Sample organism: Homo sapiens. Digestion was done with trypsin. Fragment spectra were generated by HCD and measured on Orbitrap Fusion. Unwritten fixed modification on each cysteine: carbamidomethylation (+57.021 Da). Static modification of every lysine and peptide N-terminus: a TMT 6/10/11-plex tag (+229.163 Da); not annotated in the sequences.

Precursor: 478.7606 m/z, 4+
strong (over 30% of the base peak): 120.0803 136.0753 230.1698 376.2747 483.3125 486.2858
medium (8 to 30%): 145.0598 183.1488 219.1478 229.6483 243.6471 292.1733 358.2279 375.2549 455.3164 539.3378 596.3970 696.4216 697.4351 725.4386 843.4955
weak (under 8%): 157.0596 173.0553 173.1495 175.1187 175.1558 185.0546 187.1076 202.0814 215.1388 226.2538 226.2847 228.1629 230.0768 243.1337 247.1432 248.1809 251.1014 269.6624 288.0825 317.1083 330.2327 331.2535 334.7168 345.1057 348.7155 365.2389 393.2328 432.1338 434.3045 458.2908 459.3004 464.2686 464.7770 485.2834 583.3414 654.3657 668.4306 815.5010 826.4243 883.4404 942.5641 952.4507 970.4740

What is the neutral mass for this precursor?
Neutral mass = 4 × (m/z − 1.00728) = 1911.013 Da.

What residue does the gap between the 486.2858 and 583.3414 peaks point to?
Observed difference: 97.0556. Matching residue: proline (P). Residue mass: 97.0528.

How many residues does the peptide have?
Residue count: 13.

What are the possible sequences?
QQPLFVSGGDDYK - 99%

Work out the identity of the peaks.
120.0803 = F immonium | 136.0753 = Y immonium | 145.0598 = SG internal | 173.0553 = GD internal | 187.1076 = VS internal | 202.0814 = SGG internal | 219.1478 = FV-CO internal | 230.0768 = GGD internal | 230.1698 = tag ion | 247.1432 = FV internal | 288.0825 = GDD internal | 317.1083 = SGGD internal | 330.2327 = a1 | 345.1057 = GGDD internal | 358.2279 = b1 | 376.2747 = y1 | 458.2908 = a2 | 486.2858 = b2 | 539.3378 = y2 | 583.3414 = b3 | 654.3657 = y3 | 668.4306 = a4 | 696.4216 = b4 | 815.5010 = a5 | 826.4243 = y5 | 843.4955 = b5 | 883.4404 = y6 | 942.5641 = b6 | 952.4507 = y7-H2O | 970.4740 = y7

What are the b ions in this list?
b1, b2, b3, b4, b5 and b6.

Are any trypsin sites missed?
None were missed.